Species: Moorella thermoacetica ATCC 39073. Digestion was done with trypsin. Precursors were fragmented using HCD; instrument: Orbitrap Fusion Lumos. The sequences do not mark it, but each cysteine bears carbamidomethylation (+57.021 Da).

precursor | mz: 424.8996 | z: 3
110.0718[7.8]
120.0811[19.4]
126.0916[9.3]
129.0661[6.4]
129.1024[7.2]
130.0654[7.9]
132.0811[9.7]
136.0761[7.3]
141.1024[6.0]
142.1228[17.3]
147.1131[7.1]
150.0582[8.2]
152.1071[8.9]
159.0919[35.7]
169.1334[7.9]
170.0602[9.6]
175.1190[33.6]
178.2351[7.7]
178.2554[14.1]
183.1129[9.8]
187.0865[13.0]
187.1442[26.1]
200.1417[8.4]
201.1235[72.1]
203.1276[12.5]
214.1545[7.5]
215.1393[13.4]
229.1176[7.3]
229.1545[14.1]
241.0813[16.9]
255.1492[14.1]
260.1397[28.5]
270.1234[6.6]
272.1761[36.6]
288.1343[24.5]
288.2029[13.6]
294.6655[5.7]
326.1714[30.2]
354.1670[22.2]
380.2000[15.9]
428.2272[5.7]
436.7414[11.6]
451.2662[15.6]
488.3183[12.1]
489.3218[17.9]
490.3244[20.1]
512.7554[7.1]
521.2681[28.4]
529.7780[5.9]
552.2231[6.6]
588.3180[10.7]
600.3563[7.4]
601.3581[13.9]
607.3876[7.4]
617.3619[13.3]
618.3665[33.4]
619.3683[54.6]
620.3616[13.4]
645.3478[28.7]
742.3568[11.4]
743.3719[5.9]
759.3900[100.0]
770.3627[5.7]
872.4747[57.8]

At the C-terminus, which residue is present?
Arginine, written R.

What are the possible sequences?
LTWINGHYLR
Estimated confidence: 99%

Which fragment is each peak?
ion	m/z
y1	175.1190
y2	288.2029
y3	451.2662
y4²⁺	294.6655
y5	645.3478
y6	759.3900
y6²⁺	380.2000
y7	872.4747
y7²⁺	436.7414
y8²⁺	529.7780
b2	215.1393
y6-NH3	742.3568
y7-NH3²⁺	428.2272
y8-NH3²⁺	521.2681
a2	187.1442
immonium H	110.0718
immonium Y	136.0761
immonium W	159.0919

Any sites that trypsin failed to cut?
Missed cleavages: none.

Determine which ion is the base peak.
m/z 759.3900 = y6; the last 6 residues (NGHYLR), charge 1+.

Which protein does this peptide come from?
Glutamate--tRNA ligase (gltX, Q2RJE3), residues 318 to 327; number of other genes with the same peptide: 1.

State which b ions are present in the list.
b2.